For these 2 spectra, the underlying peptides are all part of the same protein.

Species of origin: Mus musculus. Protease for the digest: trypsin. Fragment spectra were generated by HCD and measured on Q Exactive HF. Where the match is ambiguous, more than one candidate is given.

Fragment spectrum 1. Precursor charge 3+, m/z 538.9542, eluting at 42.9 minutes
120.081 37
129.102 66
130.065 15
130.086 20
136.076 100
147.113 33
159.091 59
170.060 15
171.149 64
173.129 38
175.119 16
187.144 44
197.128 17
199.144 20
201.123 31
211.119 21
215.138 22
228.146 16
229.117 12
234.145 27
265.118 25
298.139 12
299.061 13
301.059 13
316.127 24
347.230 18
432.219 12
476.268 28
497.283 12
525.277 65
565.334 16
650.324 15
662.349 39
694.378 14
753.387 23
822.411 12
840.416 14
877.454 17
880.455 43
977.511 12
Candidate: ARPAEIDSLWEISK (very high)
Fragment annotation: 147.113 (y_1); 234.145 (y_2); 347.230 (y_3); 476.268 (y_4); 662.349 (y_5); 228.146 (b_2); 525.277 (b_5); 753.387 (b_7); 840.416 (b_8); 129.102 (y_1-H2O); 130.086 (y_1-NH3); 211.119 (b_2-NH3); 822.411 (b_8-H2O); 497.283 (a_5); 298.139 (int PAE); 159.091 (immonium W)

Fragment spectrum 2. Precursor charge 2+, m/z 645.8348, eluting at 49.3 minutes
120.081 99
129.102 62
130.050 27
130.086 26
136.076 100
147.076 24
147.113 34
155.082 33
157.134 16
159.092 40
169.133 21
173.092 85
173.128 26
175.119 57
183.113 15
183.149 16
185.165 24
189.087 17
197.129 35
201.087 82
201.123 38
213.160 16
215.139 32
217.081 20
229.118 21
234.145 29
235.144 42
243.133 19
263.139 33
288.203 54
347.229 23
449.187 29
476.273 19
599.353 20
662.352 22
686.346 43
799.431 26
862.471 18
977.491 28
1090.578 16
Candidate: AEIDSLWEISK (very high)
Fragment annotation: 147.113 (y_1); 234.145 (y_2); 347.229 (y_3); 476.273 (y_4); 662.352 (y_5); 862.471 (y_7); 977.491 (y_8); 1090.578 (y_9); 201.087 (b_2); 129.102 (y_1-H2O); 130.086 (y_1-NH3); 173.092 (a_2); 159.092 (immonium W)

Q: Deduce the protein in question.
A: NADH dehydrogenase [ubiquinone] flavoprotein 1, mitochondrial (Ndufv1, Q91YT0).

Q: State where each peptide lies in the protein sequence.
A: ARPAEIDSLWEISK (404-417), AEIDSLWEISK (407-417).

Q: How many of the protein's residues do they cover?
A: Coverage by residue: 14 of 464 (3%).